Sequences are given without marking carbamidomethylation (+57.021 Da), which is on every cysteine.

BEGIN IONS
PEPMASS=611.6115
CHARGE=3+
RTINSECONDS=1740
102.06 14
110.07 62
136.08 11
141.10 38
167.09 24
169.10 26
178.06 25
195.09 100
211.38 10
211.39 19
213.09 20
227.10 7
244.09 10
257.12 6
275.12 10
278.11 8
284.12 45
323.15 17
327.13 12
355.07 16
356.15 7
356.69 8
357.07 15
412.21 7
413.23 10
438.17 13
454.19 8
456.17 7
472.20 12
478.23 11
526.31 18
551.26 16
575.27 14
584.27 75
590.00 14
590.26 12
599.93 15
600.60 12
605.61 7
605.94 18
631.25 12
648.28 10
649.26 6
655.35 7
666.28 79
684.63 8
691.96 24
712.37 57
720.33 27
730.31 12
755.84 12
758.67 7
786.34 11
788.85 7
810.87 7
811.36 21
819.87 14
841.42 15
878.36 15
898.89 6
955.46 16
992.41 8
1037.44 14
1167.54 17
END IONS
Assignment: GHQDLDPDNEGELRHT (very high)
Chemical formula: C74H113N25O30
Monoisotopic mass: 1831.8085 Da
Mass error: +2.3 ppm
Intensity explained: 65%
Bond coverage: 12 of 15
Protein match: Zinc transporter ZIP10 (SLC39A10, Q9ULF5)
Measured neutral mass: 1831.813 Da
Residues the ladder does not order: G1-H2, P7-D8, H15-T16
Peaks accounted for: 102.06: y1-H2O, 110.07: imm H, 167.09: a2, 195.09: b2, 213.09: int DP, 244.09: int QD, 257.12: y2, 323.15: b3, 327.13: int PDN, 356.69: y6++, 412.21: y7-H2O++, 413.23: y3, 438.17: b4, 456.17: int PDNE, 472.20: int QDLD, 478.23: y8++, 526.31: y4, 551.26: b5, 575.27: y10-H2O++, 584.27: y10++, 605.61: parent-H2O+++, 605.94: parent-NH3+++, 648.28: b6-H2O, 649.26: b6-NH3, 655.35: y5, 666.28: b6, 712.37: y6, 755.84: y13++, 788.85: b14++, 810.87: y14-H2O++, 811.36: y14-NH3++, 819.87: y14++, 841.42: y7, 878.36: b8, 955.46: y8, 992.41: b9, 1167.54: y10

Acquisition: This one is from Homo sapiens. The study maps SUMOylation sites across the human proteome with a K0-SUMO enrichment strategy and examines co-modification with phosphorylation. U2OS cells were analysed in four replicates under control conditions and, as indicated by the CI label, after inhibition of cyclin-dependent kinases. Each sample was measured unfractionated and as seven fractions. Experimental condition: strain: U2OS; material: cells; extract: SUMO-modified peptides enriched; method: Q Exactive HF, unfractionated; fraction: unfractionated. Fragmentation technique: HCD.